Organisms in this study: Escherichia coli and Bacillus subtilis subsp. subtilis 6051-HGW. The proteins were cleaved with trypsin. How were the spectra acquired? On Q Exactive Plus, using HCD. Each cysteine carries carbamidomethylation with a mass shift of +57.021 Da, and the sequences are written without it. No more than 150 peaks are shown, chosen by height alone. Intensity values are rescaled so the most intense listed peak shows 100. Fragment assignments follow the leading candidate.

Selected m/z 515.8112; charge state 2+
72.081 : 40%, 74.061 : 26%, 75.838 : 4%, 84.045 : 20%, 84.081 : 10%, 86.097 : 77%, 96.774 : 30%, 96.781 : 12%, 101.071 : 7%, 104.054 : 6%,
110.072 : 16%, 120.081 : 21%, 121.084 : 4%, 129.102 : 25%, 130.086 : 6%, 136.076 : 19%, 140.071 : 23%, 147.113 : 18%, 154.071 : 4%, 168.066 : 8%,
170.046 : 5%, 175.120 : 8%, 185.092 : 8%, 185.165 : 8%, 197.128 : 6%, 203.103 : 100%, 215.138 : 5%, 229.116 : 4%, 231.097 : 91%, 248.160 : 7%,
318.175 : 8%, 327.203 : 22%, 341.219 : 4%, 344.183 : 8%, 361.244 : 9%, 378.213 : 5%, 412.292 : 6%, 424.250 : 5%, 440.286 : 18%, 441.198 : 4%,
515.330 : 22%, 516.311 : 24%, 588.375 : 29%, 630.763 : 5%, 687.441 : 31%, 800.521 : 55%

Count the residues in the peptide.
9 residues.

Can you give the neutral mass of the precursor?
Applying (m/z − 1.00728) × 2 yields 1029.608 Da.

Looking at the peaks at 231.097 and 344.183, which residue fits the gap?
Taking the difference yields 113.086, in agreement with leucine or isoleucine (L/I), residue mass 113.084.

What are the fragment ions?
ion	m/z
a2	203.103
b2	231.097
imm L/I	86.097
y7	800.521
imm V	72.081
y6	687.441
y5	588.375
a1	74.061
y1-H2O	129.102
internal LVN	327.203
imm E-H2O	84.045
internal LVNI	440.286
y1	147.113
imm K-NH3	84.081
y3	361.244
b3	344.183
y2	248.160
internal LT-H2O	197.128
y1-NH3	130.086
internal LT	215.138
internal NIL	341.219

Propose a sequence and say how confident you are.
TELVNILTK (confident, 99%)

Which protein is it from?
Uncharacterized protein YjlC (yjlC, O34633, Bacillus subtilis), residues 43 to 51.